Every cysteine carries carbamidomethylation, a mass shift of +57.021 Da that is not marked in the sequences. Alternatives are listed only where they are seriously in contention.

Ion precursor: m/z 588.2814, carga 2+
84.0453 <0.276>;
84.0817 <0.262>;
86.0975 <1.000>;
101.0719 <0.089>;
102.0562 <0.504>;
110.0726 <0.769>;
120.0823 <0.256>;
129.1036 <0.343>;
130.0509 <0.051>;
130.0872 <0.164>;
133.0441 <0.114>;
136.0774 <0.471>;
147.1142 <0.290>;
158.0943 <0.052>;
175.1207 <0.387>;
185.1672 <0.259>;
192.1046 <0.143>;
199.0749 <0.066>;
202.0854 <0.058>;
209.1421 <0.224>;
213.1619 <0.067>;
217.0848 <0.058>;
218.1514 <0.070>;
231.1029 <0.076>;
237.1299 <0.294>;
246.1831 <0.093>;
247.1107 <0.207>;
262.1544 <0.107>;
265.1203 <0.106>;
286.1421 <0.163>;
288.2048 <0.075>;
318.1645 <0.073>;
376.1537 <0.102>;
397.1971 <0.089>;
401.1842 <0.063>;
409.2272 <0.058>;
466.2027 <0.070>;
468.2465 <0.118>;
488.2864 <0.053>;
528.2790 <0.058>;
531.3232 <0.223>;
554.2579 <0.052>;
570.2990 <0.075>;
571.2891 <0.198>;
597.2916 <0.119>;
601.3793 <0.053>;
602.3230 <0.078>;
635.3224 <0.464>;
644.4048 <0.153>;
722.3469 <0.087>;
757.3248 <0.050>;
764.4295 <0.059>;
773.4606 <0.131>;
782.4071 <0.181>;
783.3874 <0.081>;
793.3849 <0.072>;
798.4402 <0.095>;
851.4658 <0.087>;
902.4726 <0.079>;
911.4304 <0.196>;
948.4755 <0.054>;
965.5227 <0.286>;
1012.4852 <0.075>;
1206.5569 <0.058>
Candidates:
#1 YTEFPEFSR (confidence 99%)
Theoretical neutral mass: 1174.5295 Da | Precursor mass error: +15.9 ppm | Matched intensity: 31% | Observed mass: 1174.548 Da | Termini: one end was not made by the enzyme
What each peak is: 175.1207 (y1 +R), 262.1544 (y2 +S), 409.2272 (y3 +F), 635.3224 (y5 +PE), 318.1645 (y5^2), 911.4304 (y7 +EF), 1012.4852 (y8 +T), 265.1203 (b2 +YT), 158.0943 (y1-NH3), 247.1107 (b2-H2O), 376.1537 (b3-H2O), 84.0453 (Imm-E-H2O), 102.0562 (Imm-E), 120.0823 (Imm-F), 136.0774 (Imm-Y)

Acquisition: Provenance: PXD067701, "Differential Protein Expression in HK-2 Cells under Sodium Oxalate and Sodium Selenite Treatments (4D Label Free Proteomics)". Biological source: Homo sapiens. Experimental condition: strain: HK-2; material: cells. Digestion of the proteins employed trypsin. Acquisition: HCD on Q Exactive.